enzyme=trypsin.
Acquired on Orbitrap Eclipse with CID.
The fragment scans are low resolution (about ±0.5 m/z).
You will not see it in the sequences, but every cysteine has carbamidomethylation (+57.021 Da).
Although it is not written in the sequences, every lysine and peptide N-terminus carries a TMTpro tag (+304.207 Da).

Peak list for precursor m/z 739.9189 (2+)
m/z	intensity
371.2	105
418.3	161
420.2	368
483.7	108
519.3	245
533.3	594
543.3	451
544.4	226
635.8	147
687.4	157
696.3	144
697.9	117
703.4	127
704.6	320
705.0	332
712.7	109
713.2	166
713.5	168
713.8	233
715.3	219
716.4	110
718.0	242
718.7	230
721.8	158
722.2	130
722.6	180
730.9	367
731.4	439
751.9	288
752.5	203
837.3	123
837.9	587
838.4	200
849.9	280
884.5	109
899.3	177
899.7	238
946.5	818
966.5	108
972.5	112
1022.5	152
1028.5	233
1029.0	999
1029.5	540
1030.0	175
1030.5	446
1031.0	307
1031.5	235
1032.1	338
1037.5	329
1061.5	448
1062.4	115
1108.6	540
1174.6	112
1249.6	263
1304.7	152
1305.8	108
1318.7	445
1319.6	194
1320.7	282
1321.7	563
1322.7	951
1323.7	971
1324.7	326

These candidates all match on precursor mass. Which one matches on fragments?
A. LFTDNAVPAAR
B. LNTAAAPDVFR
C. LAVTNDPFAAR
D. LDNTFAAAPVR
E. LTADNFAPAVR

D: LDNTFAAAPVR. The b and y ions that match come to 4 for A, 4 for B, 3 for C, 10 for D and 7 for E.

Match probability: 0.99
Identified fragments: y3 at 371.2, b1 at 418.3, b2 at 533.3, prec-18^2+ at 730.9, y7 at 731.4, y9 at 946.5, b6 at 966.5, b7 at 1037.5, y10 at 1061.5, y10 iso1 at 1062.4, b8 at 1108.6, b10 at 1304.7, b10 iso1 at 1305.8